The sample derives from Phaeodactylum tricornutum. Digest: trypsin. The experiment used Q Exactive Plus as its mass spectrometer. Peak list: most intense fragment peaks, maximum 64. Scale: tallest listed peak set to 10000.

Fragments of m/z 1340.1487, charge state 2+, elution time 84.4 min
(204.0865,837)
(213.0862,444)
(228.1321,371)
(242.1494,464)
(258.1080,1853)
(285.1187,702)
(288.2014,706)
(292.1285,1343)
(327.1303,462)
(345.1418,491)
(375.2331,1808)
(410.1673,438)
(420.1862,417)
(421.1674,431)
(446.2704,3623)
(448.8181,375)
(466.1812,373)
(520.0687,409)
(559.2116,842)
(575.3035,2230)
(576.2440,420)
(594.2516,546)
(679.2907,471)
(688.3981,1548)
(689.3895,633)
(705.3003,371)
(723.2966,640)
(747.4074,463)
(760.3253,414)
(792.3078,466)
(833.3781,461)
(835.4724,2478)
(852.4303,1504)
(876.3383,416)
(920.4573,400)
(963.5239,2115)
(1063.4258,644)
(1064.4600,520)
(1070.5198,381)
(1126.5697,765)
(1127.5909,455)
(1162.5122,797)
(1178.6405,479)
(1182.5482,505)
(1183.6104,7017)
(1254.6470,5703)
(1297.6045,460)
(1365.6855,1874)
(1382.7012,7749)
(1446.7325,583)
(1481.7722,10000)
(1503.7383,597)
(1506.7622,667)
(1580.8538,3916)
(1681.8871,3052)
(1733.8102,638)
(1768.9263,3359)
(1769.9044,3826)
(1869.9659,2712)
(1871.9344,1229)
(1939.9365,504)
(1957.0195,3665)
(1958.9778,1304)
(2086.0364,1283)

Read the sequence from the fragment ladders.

The uncharged mass of the precursor at m/z 1340.1487 (2+) is 2678.283 Da.

Here is the y series, read from the C-terminus and starting from water plus a proton (19.018):
y2 288.2014: +269.1836 = tentatively L/I + R, order unknown
y3 375.2331: +87.0317 = S
y4 446.2704: +71.0373 = A
y6 688.3981: +242.1277 = tentatively E + L/I, or K + N, order unknown
y7 835.4724: +147.0743 = F
y8 963.5239: +128.0515 = Q
y9 1126.5697: +163.0458 = Y
y10 1183.6104: +57.0407 = G
y11 1254.6470: +71.0366 = A
y12 1382.7012: +128.0542 = Q
y13 1481.7722: +99.0710 = V
y14 1580.8538: +99.0816 = V
y15 1681.8871: +101.0333 = T
y16 1768.9263: +87.0392 = S
y17 1869.9659: +101.0396 = T
y19 2086.0364: +216.0705 = tentatively D + T, or E + S, order unknown
Last y ion to whole peptide (MH+): 593.25 = a gap, left open

b ladder as read from the N-terminus, with a proton (1.007) as the base:
b ion 594.2516: +593.2443 = a gap, left open
b ion 723.2966: +129.0450 = E
b ion 1297.6045: +574.3079 = a gap, left open

Joining the ladders at b 723.2966 and y 1869.9659: 87.03 = S

Sequence with mass gaps: <gap 593.2443>ESTSTVVQAGYQF<gap 242.1277>AS<gap 269.1836>.

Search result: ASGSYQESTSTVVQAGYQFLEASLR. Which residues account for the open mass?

- ASGSYQ: calculated 593.245, observed 593.2443
- LE: calculated 242.127, observed 242.1277
- LR: calculated 269.185, observed 269.1836
Its calculated mass is 2678.282 Da, and the precursor gives 2678.283.

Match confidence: 99%
What each peak is: 288.2014: y2 | 375.2331: y3 | 446.2704: y4 | 688.3981: y6 | 835.4724: y7 | 963.5239: y8 | 1126.5697: y9 | 1183.6104: y10 | 1254.6470: y11 | 1382.7012: y12 | 1481.7722: y13 | 1580.8538: y14 | 1681.8871: y15 | 1768.9263: y16 | 1869.9659: y17 | 1957.0195: y18 | 2086.0364: y19 | 594.2516: b6 | 723.2966: b7 | 1297.6045: b13 | 1365.6855: y12-17 | 285.1187: b4-18 | 576.2440: b6-18 | 792.3078: b8-18 | 228.1321: int(VQ) | 258.1080: int(QE) | 292.1285: int(YQ) | 327.1303: int(QES-18) | 345.1418: int(QES) | 420.1862: int(QAGY)